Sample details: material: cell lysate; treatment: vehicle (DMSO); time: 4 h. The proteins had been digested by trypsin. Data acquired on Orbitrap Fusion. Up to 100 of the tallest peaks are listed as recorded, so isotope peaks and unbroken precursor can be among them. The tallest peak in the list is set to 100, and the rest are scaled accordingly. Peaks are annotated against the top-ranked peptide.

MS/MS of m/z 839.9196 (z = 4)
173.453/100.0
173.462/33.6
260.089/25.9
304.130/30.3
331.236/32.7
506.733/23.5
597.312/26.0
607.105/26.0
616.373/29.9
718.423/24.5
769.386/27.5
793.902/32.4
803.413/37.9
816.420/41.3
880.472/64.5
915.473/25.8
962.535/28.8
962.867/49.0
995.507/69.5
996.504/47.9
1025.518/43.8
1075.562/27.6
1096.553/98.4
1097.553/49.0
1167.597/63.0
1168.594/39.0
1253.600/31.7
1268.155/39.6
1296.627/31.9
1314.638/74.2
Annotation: 331.236 y3 +ALK, 616.373 y6 +DGL, 880.472 y8 +YT, 995.507 y9 +D, 1096.553 y10 +T, 1167.597 y11 +A, 1314.638 y12 +M(+15.99), 1296.627 y12-H2O, 996.504 y9 M+1, 1097.553 y10 M+1, 1168.594 y11 M+1
Proposed peptide: GLTSASGVDVLTHALEAYASVM(+15.99)ATDYTDGLALK [60%]